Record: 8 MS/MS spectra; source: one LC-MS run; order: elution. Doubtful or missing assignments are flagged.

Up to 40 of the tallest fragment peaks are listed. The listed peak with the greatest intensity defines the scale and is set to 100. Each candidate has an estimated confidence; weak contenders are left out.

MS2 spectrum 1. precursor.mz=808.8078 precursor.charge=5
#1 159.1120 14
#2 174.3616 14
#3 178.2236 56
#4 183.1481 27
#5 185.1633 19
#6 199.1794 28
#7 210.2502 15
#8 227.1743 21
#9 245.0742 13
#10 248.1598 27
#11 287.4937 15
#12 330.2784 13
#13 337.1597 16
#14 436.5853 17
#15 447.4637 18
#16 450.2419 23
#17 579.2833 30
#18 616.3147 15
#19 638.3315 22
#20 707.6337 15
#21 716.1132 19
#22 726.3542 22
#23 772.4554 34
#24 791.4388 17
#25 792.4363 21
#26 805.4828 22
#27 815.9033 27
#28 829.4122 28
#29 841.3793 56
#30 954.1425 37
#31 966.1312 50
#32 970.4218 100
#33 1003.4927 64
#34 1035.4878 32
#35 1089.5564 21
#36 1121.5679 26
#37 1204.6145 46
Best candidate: (+57.02)-HAAIEFDEPIPSATALHLPLDDPQEAPDGYPIKADTK, probability 0.30 or H(+57.02)AAIEFDEPIPSATALHLPLDDPQEAPDGYPIKADTK, probability 0.10 or other, probability 0.60
Matched peaks, assuming the first:
#1 159.1120 14 <none>
#2 174.3616 14 <none>
#3 178.2236 56 <none>
#4 183.1481 27 <none>
#5 185.1633 19 <none>
#6 199.1794 28 <none>
#7 210.2502 15 <none>
#8 227.1743 21 <none>
#9 245.0742 13 <internal DE>
#10 248.1598 27 <y2>
#11 287.4937 15 <none>
#12 330.2784 13 <none>
#13 337.1597 16 <b3>
#14 436.5853 17 <none>
#15 447.4637 18 <none>
#16 450.2419 23 <b4>
#17 579.2833 30 <b5>
#18 616.3147 15 <none>
#19 638.3315 22 <y12++>
#20 707.6337 15 <none>
#21 716.1132 19 <none>
#22 726.3542 22 <b6>
#23 772.4554 34 <y7>
#24 791.4388 17 <none>
#25 792.4363 21 <none>
#26 805.4828 22 <none>
#27 815.9033 27 <none>
#28 829.4122 28 <none>
#29 841.3793 56 <b7>
#30 954.1425 37 <y27+++>
#31 966.1312 50 <none>
#32 970.4218 100 <b8>
#33 1003.4927 64 <none>
#34 1035.4878 32 <y19++>
#35 1089.5564 21 <y10-H2O>
#36 1121.5679 26 <none>
#37 1204.6145 46 <y11>

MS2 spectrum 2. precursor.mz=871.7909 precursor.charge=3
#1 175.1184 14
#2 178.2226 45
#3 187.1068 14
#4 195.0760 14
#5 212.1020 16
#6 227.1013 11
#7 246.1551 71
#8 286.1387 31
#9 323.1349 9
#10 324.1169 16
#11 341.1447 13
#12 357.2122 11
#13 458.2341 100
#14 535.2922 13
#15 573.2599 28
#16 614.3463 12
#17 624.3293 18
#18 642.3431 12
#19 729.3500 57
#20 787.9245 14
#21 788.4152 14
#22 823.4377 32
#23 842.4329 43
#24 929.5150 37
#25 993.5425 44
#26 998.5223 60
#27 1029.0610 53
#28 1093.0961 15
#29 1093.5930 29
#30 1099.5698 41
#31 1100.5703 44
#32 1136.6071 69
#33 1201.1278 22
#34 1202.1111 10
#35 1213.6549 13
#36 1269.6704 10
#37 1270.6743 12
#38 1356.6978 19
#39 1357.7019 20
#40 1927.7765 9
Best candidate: NPESQAQLVAQGVAEQLSNRVAFR via the M+1 peak, probability 0.90
Modified residues: none
Formula: C111H182N36O37
Monoisotopic mass: 2611.3467 Da
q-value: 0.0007
Matched peaks:
#1 175.1184 14 <y1>
#2 178.2226 45 <none>
#3 187.1068 14 <none>
#4 195.0760 14 <b2-NH3>
#5 212.1020 16 <b2>
#6 227.1013 11 <none>
#7 246.1551 71 <none>
#8 286.1387 31 <none>
#9 323.1349 9 <b3-H2O>
#10 324.1169 16 <b3-NH3>
#11 341.1447 13 <b3>
#12 357.2122 11 <none>
#13 458.2341 100 <none>
#14 535.2922 13 <none>
#15 573.2599 28 <none>
#16 614.3463 12 <none>
#17 624.3293 18 <none>
#18 642.3431 12 <none>
#19 729.3500 57 <none>
#20 787.9245 14 <y14++>
#21 788.4152 14 <none>
#22 823.4377 32 <y15++>
#23 842.4329 43 <none>
#24 929.5150 37 <y17++>
#25 993.5425 44 <y18++>
#26 998.5223 60 <none>
#27 1029.0610 53 <y19++>
#28 1093.0961 15 <y20++>
#29 1093.5930 29 <y20++ iso1>
#30 1099.5698 41 <none>
#31 1100.5703 44 <none>
#32 1136.6071 69 <y21++>
#33 1201.1278 22 <y22++>
#34 1202.1111 10 <none>
#35 1213.6549 13 <none>
#36 1269.6704 10 <none>
#37 1270.6743 12 <none>
#38 1356.6978 19 <none>
#39 1357.7019 20 <none>
#40 1927.7765 9 <none>

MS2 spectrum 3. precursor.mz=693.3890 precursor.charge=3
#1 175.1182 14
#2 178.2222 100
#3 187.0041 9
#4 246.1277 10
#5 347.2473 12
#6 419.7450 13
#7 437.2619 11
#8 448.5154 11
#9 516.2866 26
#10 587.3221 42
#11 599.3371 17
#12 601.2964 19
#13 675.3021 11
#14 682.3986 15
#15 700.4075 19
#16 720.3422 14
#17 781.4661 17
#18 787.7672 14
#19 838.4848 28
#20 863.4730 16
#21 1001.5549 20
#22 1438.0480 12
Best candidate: (+57.02)-RIGAVGAVGYLTYLAGNAVR, probability 0.35 or other, probability 0.65
Matched peaks:
#1 175.1182 14 <y1>
#2 178.2222 100 <none>
#3 187.0041 9 <none>
#4 246.1277 10 <none>
#5 347.2473 12 <none>
#6 419.7450 13 <b9++>
#7 437.2619 11 <b4-H2O>
#8 448.5154 11 <none>
#9 516.2866 26 <y5>
#10 587.3221 42 <y6>
#11 599.3371 17 <b12-H2O++>
#12 601.2964 19 <none>
#13 675.3021 11 <none>
#14 682.3986 15 <b7>
#15 700.4075 19 <y7>
#16 720.3422 14 <none>
#17 781.4661 17 <b8>
#18 787.7672 14 <none>
#19 838.4848 28 <b9>
#20 863.4730 16 <y8>
#21 1001.5549 20 <b10>
#22 1438.0480 12 <none>

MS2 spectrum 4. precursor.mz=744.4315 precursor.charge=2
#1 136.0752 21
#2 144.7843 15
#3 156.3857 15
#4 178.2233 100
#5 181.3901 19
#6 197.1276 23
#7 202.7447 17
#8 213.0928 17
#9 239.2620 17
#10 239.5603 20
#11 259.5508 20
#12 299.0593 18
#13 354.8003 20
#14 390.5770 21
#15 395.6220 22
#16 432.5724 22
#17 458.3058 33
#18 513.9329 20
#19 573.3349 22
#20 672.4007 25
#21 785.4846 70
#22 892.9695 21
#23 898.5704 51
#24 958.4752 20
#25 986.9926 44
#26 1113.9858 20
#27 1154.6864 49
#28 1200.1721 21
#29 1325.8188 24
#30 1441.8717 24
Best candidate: YGIGAQILVDLGIR, probability 0.90
Modified residues: none
Formula: C68H114N18O19
Monoisotopic mass: 1486.8508 Da
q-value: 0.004
Cleavage: one end was not made by the enzyme
Matched peaks:
#1 136.0752 21 <Y immonium>
#2 144.7843 15 <none>
#3 156.3857 15 <none>
#4 178.2233 100 <none>
#5 181.3901 19 <none>
#6 197.1276 23 <none>
#7 202.7447 17 <none>
#8 213.0928 17 <none>
#9 239.2620 17 <none>
#10 239.5603 20 <none>
#11 259.5508 20 <none>
#12 299.0593 18 <none>
#13 354.8003 20 <none>
#14 390.5770 21 <none>
#15 395.6220 22 <none>
#16 432.5724 22 <none>
#17 458.3058 33 <y4>
#18 513.9329 20 <none>
#19 573.3349 22 <y5>
#20 672.4007 25 <y6>
#21 785.4846 70 <y7>
#22 892.9695 21 <none>
#23 898.5704 51 <y8>
#24 958.4752 20 <none>
#25 986.9926 44 <none>
#26 1113.9858 20 <none>
#27 1154.6864 49 <y11>
#28 1200.1721 21 <none>
#29 1325.8188 24 <none>
#30 1441.8717 24 <none>

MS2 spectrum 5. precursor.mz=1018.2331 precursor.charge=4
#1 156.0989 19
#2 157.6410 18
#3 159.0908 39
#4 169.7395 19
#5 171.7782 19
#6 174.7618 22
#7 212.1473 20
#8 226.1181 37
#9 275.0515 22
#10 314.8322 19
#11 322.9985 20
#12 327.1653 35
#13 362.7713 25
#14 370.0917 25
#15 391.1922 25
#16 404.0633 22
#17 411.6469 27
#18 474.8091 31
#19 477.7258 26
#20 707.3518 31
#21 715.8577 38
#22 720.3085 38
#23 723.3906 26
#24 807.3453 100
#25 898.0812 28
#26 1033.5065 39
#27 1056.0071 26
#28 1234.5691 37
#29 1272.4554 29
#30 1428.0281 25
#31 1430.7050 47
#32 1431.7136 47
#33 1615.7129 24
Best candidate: LYDAAYHSELAWWTTPFATEDGIPQTALISAEESER via the M+1 peak, probability 0.60 or other, probability 0.40
Matched peaks:
#1 156.0989 19 <none>
#2 157.6410 18 <none>
#3 159.0908 39 <W immonium>
#4 169.7395 19 <none>
#5 171.7782 19 <none>
#6 174.7618 22 <none>
#7 212.1473 20 <none>
#8 226.1181 37 <none>
#9 275.0515 22 <none>
#10 314.8322 19 <none>
#11 322.9985 20 <none>
#12 327.1653 35 <internal PQT>
#13 362.7713 25 <none>
#14 370.0917 25 <none>
#15 391.1922 25 <y3>
#16 404.0633 22 <none>
#17 411.6469 27 <none>
#18 474.8091 31 <none>
#19 477.7258 26 <none>
#20 707.3518 31 <none>
#21 715.8577 38 <y13++>
#22 720.3085 38 <y6>
#23 723.3906 26 <none>
#24 807.3453 100 <y7>
#25 898.0812 28 <none>
#26 1033.5065 39 <y9>
#27 1056.0071 26 <none>
#28 1234.5691 37 <b11>
#29 1272.4554 29 <none>
#30 1428.0281 25 <none>
#31 1430.7050 47 <y13>
#32 1431.7136 47 <y13 iso1>
#33 1615.7129 24 <none>

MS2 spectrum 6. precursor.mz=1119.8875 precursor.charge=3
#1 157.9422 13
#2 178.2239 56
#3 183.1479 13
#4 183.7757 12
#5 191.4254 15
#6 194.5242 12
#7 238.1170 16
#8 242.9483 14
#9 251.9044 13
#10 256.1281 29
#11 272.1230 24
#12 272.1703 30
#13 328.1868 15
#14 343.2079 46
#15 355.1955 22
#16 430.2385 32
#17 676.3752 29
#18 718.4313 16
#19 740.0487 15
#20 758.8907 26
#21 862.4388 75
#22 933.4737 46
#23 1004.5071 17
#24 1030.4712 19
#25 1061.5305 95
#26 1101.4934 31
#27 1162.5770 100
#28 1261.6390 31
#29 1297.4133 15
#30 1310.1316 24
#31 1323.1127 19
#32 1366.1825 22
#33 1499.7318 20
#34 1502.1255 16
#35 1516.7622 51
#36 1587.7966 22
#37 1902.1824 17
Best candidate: GVDAADVLGFDLMTHDLAPSAVTGAAGEFVSAPR, probability 0.90
Modified residues: none
Formula: C147H229N39O49S
Monoisotopic mass: 3356.6347 Da
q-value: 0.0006
Cleavage: one end was not made by the enzyme
Matched peaks:
#1 157.9422 13 <none>
#2 178.2239 56 <none>
#3 183.1479 13 <none>
#4 183.7757 12 <none>
#5 191.4254 15 <none>
#6 194.5242 12 <none>
#7 238.1170 16 <internal APS-H2O>
#8 242.9483 14 <none>
#9 251.9044 13 <none>
#10 256.1281 29 <internal APS>
#11 272.1230 24 <b3>
#12 272.1703 30 <y2>
#13 328.1868 15 <internal DVL>
#14 343.2079 46 <y3>
#15 355.1955 22 <internal PSAV>
#16 430.2385 32 <y4>
#17 676.3752 29 <y6>
#18 718.4313 16 <none>
#19 740.0487 15 <none>
#20 758.8907 26 <y16++>
#21 862.4388 75 <y8>
#22 933.4737 46 <y9>
#23 1004.5071 17 <y10>
#24 1030.4712 19 <none>
#25 1061.5305 95 <y11>
#26 1101.4934 31 <none>
#27 1162.5770 100 <y12>
#28 1261.6390 31 <y13>
#29 1297.4133 15 <none>
#30 1310.1316 24 <none>
#31 1323.1127 19 <none>
#32 1366.1825 22 <none>
#33 1499.7318 20 <y16-NH3>
#34 1502.1255 16 <none>
#35 1516.7622 51 <y16>
#36 1587.7966 22 <y17>
#37 1902.1824 17 <none>

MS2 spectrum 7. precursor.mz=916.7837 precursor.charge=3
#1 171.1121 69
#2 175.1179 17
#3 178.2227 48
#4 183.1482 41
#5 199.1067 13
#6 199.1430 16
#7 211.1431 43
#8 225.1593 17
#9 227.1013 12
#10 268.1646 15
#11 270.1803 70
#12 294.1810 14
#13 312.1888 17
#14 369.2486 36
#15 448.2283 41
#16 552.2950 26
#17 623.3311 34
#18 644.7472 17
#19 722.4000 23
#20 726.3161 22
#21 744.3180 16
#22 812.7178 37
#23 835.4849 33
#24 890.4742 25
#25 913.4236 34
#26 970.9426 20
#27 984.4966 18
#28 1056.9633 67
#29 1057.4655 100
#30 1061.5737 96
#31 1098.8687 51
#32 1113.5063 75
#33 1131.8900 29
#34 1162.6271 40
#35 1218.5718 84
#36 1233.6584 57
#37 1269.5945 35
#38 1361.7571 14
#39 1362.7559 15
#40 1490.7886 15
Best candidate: LPTPILGDDMAAEIAERIDYDWSR via the M+1 peak, probability 0.90
Modified residues: none
Formula: C121H187N31O40S
Monoisotopic mass: 2746.3272 Da
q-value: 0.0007
Matched peaks:
#1 171.1121 69 <none>
#2 175.1179 17 <y1>
#3 178.2227 48 <none>
#4 183.1482 41 <a2>
#5 199.1067 13 <none>
#6 199.1430 16 <none>
#7 211.1431 43 <b2>
#8 225.1593 17 <none>
#9 227.1013 12 <none>
#10 268.1646 15 <none>
#11 270.1803 70 <none>
#12 294.1810 14 <b3-H2O>
#13 312.1888 17 <b3>
#14 369.2486 36 <none>
#15 448.2283 41 <y3>
#16 552.2950 26 <none>
#17 623.3311 34 <none>
#18 644.7472 17 <none>
#19 722.4000 23 <none>
#20 726.3161 22 <y5>
#21 744.3180 16 <none>
#22 812.7178 37 <y21+++>
#23 835.4849 33 <none>
#24 890.4742 25 <none>
#25 913.4236 34 <y15++>
#26 970.9426 20 <y16++>
#27 984.4966 18 <none>
#28 1056.9633 67 <y18++>
#29 1057.4655 100 <y18++ iso1>
#30 1061.5737 96 <none>
#31 1098.8687 51 <none>
#32 1113.5063 75 <y19++>
#33 1131.8900 29 <none>
#34 1162.6271 40 <none>
#35 1218.5718 84 <y21++>
#36 1233.6584 57 <none>
#37 1269.5945 35 <none>
#38 1361.7571 14 <none>
#39 1362.7559 15 <none>
#40 1490.7886 15 <none>

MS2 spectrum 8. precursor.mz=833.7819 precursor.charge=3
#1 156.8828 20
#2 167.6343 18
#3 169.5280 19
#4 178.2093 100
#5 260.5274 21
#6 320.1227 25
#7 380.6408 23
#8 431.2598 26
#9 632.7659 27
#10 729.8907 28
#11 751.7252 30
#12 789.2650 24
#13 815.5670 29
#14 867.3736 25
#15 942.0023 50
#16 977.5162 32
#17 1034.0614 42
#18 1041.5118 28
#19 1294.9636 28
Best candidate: N(+0.98)GFLLAPWTAERVAAELEVGVGAK, probability 0.60 or other, probability 0.40
Matched peaks:
#1 156.8828 20 <none>
#2 167.6343 18 <none>
#3 169.5280 19 <none>
#4 178.2093 100 <none>
#5 260.5274 21 <none>
#6 320.1227 25 <b3>
#7 380.6408 23 <none>
#8 431.2598 26 <y5>
#9 632.7659 27 <none>
#10 729.8907 28 <none>
#11 751.7252 30 <none>
#12 789.2650 24 <none>
#13 815.5670 29 <none>
#14 867.3736 25 <none>
#15 942.0023 50 <y18++>
#16 977.5162 32 <y19++>
#17 1034.0614 42 <y20++>
#18 1041.5118 28 <none>
#19 1294.9636 28 <none>

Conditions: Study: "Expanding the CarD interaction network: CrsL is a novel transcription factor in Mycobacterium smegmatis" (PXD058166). Source species: Mycolicibacterium smegmatis. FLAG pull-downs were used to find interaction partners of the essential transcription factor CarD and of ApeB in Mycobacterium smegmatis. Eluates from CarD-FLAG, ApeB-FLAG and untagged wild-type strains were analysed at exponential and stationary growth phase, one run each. Peptides were produced with trypsin as the protease. Instrument: Orbitrap Fusion Lumos (fragmentation by HCD).